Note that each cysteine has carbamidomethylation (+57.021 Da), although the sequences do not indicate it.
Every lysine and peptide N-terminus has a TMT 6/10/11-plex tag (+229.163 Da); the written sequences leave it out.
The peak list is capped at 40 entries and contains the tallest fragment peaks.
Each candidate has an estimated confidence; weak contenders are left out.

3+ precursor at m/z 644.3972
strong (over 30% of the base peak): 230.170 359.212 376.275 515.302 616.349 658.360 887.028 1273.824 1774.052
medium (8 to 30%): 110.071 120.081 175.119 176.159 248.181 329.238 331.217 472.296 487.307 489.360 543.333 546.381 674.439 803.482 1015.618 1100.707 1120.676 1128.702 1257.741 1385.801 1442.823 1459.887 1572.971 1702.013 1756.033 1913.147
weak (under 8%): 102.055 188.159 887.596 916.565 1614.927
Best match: EIADKIEQGIK (confidence 99%)
Monoisotopic mass: 1930.1708 Da
Precursor error: -0.5 ppm
Explained intensity: 58%
Source protein: ATP-dependent 6-phosphofructokinase (pfkA, P65694)
Protein's organism: Staphylococcus aureus
Neutral mass: 1930.170 Da
Residues the ladder does not order: none
Fragment assignments: 102.055 = Imm-E; 230.170 = intact tag; 331.217 = a1; 359.212 = b1; 376.275 = y1; 472.296 = b2; 489.360 = y2; 543.333 = b3; 546.381 = y3; 658.360 = b4; 674.439 = y4; 803.482 = y5; 916.565 = y6; 1015.618 = b5; 1100.707 = a6; 1128.702 = b6; 1257.741 = b7; 1273.824 = y7; 1385.801 = b8; 1442.823 = b9; 1459.887 = y9; 1572.971 = y10

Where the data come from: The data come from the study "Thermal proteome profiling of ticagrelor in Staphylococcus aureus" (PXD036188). Source species: Staphylococcus aureus. Two-dimensional thermal proteome profiling (temperature and ticagrelor concentration) was used to find proteins whose stability or abundance changes when Staphylococcus aureus lysate or live cells are exposed to the antiplatelet drug ticagrelor. This was part of a study of drug combinations in Gram-positive bacteria, where ticagrelor synergised with cationic antibiotics. Experimental condition: tmt mix: ticagrelor doses and temperatures (2D thermal proteome profiling). The digestion used trypsin. Instrument of acquisition: Q Exactive.